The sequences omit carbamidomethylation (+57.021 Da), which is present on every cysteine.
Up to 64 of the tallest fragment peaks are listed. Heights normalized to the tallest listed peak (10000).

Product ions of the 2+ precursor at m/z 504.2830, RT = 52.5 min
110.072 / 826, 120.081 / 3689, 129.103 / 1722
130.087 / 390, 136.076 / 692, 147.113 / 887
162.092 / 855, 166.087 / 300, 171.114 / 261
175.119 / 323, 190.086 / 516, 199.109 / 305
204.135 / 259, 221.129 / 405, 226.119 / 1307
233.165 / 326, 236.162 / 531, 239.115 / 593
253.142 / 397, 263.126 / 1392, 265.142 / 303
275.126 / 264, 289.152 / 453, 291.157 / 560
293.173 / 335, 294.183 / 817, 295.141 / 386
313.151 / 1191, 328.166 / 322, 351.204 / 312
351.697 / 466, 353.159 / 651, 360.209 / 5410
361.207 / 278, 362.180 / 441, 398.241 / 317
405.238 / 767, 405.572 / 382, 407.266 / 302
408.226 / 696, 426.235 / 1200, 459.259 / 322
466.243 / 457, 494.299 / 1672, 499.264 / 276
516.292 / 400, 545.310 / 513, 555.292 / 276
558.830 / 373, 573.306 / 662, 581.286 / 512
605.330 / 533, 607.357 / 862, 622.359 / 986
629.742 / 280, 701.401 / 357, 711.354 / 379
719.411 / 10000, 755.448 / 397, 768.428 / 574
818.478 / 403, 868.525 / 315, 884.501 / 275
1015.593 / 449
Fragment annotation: y1 at 147.113, y2 at 294.183, y3 at 407.266, y4 at 494.299, y5 at 622.359, y6 at 719.411, y6 2+ at 360.209, y7 at 818.478, b1 at 190.086, b2 at 289.152, y1-H2O at 129.103, y1-NH3 at 130.087, y5-NH3 at 605.330, y6-H2O at 701.401, y6-H2O 2+ at 351.204, y6-NH3 2+ at 351.697, a1 at 162.092, int PQ at 226.119, int PQS-H2O at 295.141, int PQS at 313.151, int PQSL at 426.235, int PQSLF at 573.306, imm. F at 120.081
Rank 1: (ac)-FVPQSLFK, probability 99%
Elemental formula: C50H74N10O12 | Theoretical neutral mass: 1006.5488 Da | Share of listed intensity explained: 65% | Cleavages seen: 7 of 7 | Source protein: Gastric triacylglycerol lipase (LIPF, P07098) | Position in protein: 216-223 | Species: Homo sapiens

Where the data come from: The sample under study is from Homo sapiens. Digestion enzyme: trypsin. Tandem mass spectra were obtained by HCD.